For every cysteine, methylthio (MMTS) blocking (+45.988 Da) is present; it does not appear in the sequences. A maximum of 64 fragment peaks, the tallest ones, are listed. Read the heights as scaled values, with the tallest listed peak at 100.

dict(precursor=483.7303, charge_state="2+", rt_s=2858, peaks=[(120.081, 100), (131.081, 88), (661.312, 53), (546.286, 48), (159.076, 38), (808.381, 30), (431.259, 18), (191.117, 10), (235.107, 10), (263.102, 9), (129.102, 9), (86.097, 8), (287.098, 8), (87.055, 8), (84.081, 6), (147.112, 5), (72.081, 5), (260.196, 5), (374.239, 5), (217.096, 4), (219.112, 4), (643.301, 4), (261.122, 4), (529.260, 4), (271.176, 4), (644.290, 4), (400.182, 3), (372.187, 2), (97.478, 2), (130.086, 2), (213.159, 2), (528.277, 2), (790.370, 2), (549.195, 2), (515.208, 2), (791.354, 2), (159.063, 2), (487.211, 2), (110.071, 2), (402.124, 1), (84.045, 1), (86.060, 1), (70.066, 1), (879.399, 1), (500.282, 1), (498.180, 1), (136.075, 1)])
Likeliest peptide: SAFDN[Deamidated]GNLK (confidence 99%)
Mods: deamidation on N5 | Formula: C41H63N11O16 | Theoretical neutral mass: 965.4454 Da | Precursor mass error: +0.6 ppm | Share of listed intensity explained: 92% | Neutral mass: 965.446 Da
Ions assigned: 147.112: y1 +K, 260.196: y2 +L, 374.239: y3 +N, 431.259: y4 +G, 546.286: y5 +N[Deamidated], 661.312: y6 +D, 808.381: y7 +F, 159.076: b2 +SA, 129.102: y1-H2O, 130.086: y1-NH3, 529.260: y5-NH3, 643.301: y6-H2O, 644.290: y6-NH3, 790.370: y7-H2O, 791.354: y7-NH3, 131.081: a2, 191.117: AF-CO internal, 219.112: AF internal, 235.107: FD-CO internal, 263.102: FD internal, 287.098: N[Deamidated]GN internal, 400.182: N[Deamidated]GNL internal, 402.124: DN[Deamidated]GN internal, 84.081: Imm-K-NH3, 86.097: Imm-L/I, 87.055: Imm-N, 120.081: Imm-F

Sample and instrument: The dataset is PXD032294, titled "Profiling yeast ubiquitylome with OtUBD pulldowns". Species: Saccharomyces cerevisiae. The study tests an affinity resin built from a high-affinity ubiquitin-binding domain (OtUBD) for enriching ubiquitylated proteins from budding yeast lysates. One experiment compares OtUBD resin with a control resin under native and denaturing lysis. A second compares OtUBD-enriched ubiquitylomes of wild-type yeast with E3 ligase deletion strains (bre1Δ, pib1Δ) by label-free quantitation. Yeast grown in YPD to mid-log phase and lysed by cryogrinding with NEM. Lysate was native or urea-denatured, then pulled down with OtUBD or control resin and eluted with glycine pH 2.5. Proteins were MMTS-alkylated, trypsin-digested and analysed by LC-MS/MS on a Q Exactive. Sample conditions: material: whole cell lysate, affinity pulldown eluate; medium: YPD; time: mid-exponential phase. Cleavage enzyme: trypsin. The mass spectrometer used for acquisition was Q Exactive.